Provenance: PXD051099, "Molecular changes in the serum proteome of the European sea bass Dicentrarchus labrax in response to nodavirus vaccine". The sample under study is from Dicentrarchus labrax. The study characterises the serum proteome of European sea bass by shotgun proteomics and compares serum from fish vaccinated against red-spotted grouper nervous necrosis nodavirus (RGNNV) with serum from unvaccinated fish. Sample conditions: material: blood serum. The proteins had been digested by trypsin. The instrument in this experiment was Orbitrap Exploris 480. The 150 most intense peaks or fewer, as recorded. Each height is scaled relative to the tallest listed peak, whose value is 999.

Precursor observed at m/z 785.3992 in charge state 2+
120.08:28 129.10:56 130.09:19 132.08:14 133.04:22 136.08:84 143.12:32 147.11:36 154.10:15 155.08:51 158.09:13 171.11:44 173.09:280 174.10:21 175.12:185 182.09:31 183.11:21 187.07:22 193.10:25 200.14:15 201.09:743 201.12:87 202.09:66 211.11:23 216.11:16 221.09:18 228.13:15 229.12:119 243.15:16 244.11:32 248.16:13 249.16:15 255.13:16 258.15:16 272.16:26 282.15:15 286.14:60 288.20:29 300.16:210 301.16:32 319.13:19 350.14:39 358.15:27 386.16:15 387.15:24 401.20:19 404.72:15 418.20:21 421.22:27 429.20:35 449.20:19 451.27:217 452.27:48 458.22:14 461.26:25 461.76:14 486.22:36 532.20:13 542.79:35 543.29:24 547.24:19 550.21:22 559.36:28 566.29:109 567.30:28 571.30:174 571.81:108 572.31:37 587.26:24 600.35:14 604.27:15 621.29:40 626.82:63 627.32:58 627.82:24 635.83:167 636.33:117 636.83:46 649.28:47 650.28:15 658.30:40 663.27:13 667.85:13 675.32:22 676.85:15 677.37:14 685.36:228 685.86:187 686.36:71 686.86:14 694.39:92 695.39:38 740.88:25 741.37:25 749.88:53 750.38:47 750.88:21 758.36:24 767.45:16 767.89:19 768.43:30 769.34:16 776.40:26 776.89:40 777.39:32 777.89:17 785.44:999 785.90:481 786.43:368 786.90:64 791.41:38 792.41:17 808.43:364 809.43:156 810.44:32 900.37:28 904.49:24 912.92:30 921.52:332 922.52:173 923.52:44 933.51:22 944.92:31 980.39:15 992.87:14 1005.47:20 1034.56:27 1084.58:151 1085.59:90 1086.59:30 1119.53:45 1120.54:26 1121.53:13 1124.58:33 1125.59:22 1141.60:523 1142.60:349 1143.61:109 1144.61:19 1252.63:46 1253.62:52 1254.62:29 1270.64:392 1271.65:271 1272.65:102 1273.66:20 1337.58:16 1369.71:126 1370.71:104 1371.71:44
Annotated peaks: 175.12 -> y1 +R; 288.20 -> y2 +L; 451.27 -> y3 +Y; 566.29 -> y4 +D; 694.39 -> y5 +K; 808.43 -> y6 +N; 404.72 -> y6^2+; 921.52 -> y7 +I; 461.26 -> y7^2+; 1084.58 -> y8 +Y; 542.79 -> y8^2+; 1141.60 -> y9 +G; 571.30 -> y9^2+; 1270.64 -> y10 +E; 635.83 -> y10^2+; 1369.71 -> y11 +V; 685.36 -> y11^2+; 749.88 -> y12^2+ +E; 201.09 -> b2 +AE; 300.16 -> b3 +V; 429.20 -> b4 +E; 486.22 -> b5 +G; 649.28 -> b6 +Y; 1119.53 -> b10; 158.09 -> y1-NH3; 791.41 -> y6-NH3; 904.49 -> y7-NH3; 1124.58 -> y9-NH3; 1252.63 -> y10-H2O; 1253.62 -> y10-NH3; 626.82 -> y10-H2O^2+; 676.85 -> y11-NH3^2+; 740.88 -> y12-H2O^2+; 282.15 -> b3-H2O; 173.09 -> a2; 272.16 -> a3; 401.20 -> a4; 458.22 -> a5; 621.29 -> a6; 776.40 -> prec-H2O^2+; 187.07 -> int(EG); 193.10 -> int(GY-CO); 200.14 -> int(IN-CO); 201.12 -> int(EV-CO); 211.11 -> int(EV-H2O); 221.09 -> int(GY); 228.13 -> int(IN); 229.12 -> int(EV); 243.15 -> int(NK); 286.14 -> int(VEG); 350.14 -> int(EGY); 449.20 -> int(VEGY); 136.08 -> Imm-Y; 174.10 -> a2 M+1; 202.09 -> b2 M+1; 301.16 -> b3 M+1; 452.27 -> y3 M+1; 461.76 -> y7^2+ M+1; 543.29 -> y8^2+ M+1; 567.30 -> y4 M+1; 571.81 -> y9^2+ M+1; 572.31 -> y9^2+ M+2; 627.32 -> y10-H2O^2+ M+1; 627.82 -> y10-H2O^2+ M+2; 636.33 -> y10^2+ M+1; 636.83 -> y10^2+ M+2; 650.28 -> b6 M+1; 685.86 -> y11^2+ M+1; 686.36 -> y11^2+ M+2; 686.86 -> y11^2+ M+3; 695.39 -> y5 M+1; 741.37 -> y12-H2O^2+ M+1; 750.38 -> y12^2+ M+1; 750.88 -> y12^2+ M+2; 776.89 -> prec-H2O^2+ M+1; 777.39 -> prec-H2O^2+ M+2; 777.89 -> prec-H2O^2+ M+3; 792.41 -> y6-NH3 M+1; 809.43 -> y6 M+1; 810.44 -> y6 M+2; 922.52 -> y7 M+1; 923.52 -> y7 M+2; 1085.59 -> y8 M+1; 1086.59 -> y8 M+2; 1120.54 -> b10 M+1; 1142.60 -> y9 M+1; 1143.61 -> y9 M+2; 1144.61 -> y9 M+3; 1254.62 -> y10-NH3 M+1; 1271.65 -> y10 M+1; 1272.65 -> y10 M+2; 1273.66 -> y10 M+3; 1370.71 -> y11 M+1; 1371.71 -> y11 M+2
Interpretation: AEVEGYINKDYLR, probability 99%
Mods: none
Elemental formula: C70H108N18O23
Calculated mass: 1568.7835 Da
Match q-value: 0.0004
From protein: Serpin domain-containing protein (LOC127368456, A0A8C4H2Q1)
Observed mass: 1568.784 Da